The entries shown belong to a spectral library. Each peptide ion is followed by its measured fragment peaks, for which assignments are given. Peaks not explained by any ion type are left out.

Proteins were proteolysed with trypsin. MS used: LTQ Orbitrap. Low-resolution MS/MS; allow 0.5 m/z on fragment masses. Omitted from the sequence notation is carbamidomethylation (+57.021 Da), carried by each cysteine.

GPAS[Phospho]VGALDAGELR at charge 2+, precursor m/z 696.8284
1140.65[5] <y12-H3PO4>
1069.65[11] <y11-H3PO4>
1007.38[12] <b12-H3PO4>
1000.47[8] <y10>
902.65[22] <y9 13C>
901.51[100] <y9>
848.26[9] <b9>
844.36[14] <y8>
773.36[32] <y7>
750.32[18] <b9-H3PO4>
635.41[22] <b8-H3PO4>
570.93[7] <y12-H3PO4++>
546.32[7] <y5 13C>
545.36[43] <y5>
522.21[24] <b7-H3PO4>
474.24[11] <y4>
451.28[13] <b6-H3PO4 or y9++>
394.22[24] <b5-H3PO4>
288.21[17] <y2>
ID confidence: 99%

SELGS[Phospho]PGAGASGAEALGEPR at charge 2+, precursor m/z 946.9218
1622.57[16] <b18 13C>
1621.57[20] <b18>
1524.77[25] <b18-H3PO4 13C>
1523.73[37] <b18-H3PO4>
1394.69[10] <b17-H3PO4>
1340.71[34] <y15 13C>
1339.73[100] <y15>
1338.59[22] <b16-H3PO4 13C>
1337.56[27] <b16-H3PO4>
1243.63[11] <y14 13C>
1242.63[23] <y14>
1224.53[19] <b15-H3PO4>
1153.49[14] <b14-H3PO4>
1115.58[26] <y12 13C>
1114.61[55] <y12>
1057.66[18] <y11>
1024.44[17] <b13-H3PO4>
987.62[21] <y10 13C>
986.55[44] <y10>
937.92[38] <prec-H2O++>
839.04[56] <y18++>
809.28[39] <b10-H3PO4>
790.06[62] <y18-H3PO4++>
782.34[16] <y17++>
771.51[25] <y7>
753.89[11] <y16++>
733.68[35] <y17-H3PO4++>
705.02[12] <y16-H3PO4++>
681.32[27] <b8-H3PO4>
670.52[31] <y15++>
642.39[33] <y6>
571.44[16] <y5>
458.22[45] <y4>
456.14[13] <b5-H3PO4>
272.17[24] <y2>
ID confidence: 99%